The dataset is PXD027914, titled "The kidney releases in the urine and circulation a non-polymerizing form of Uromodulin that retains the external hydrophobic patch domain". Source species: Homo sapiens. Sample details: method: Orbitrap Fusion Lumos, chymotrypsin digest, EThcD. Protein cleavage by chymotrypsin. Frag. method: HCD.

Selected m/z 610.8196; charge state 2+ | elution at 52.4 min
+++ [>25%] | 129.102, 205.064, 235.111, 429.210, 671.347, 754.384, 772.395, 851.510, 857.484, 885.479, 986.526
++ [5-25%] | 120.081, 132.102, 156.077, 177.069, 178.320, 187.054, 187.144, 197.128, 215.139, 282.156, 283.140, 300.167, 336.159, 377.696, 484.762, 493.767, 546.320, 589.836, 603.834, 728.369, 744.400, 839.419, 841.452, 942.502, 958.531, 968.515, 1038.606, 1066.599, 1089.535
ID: NLRESATITCL - 0.99
PTMs: none
Formula: C50H89N15O18S
Calculated monoisotopic mass: 1219.6231 Da
Precursor error: +1.3 ppm
Residues the ladder does not order: N1-A6
Peak assignments: 132.102: y1, 235.111: y2, 336.159: y3, 671.347: b6, 772.395: b7, 885.479: b8, 986.526: b9, 493.767: b9++, 1089.535: b10, 754.384: b7-H2O, 377.696: b7-H2O++, 968.515: b9-H2O, 484.762: b9-H2O++, 744.400: a7, 857.484: a8, 958.531: a9, 177.069: internal TC-CO, 187.054: internal TC-H2O, 187.144: internal TI-CO, 197.128: internal TI-H2O, 205.064: internal TC, 215.139: internal TI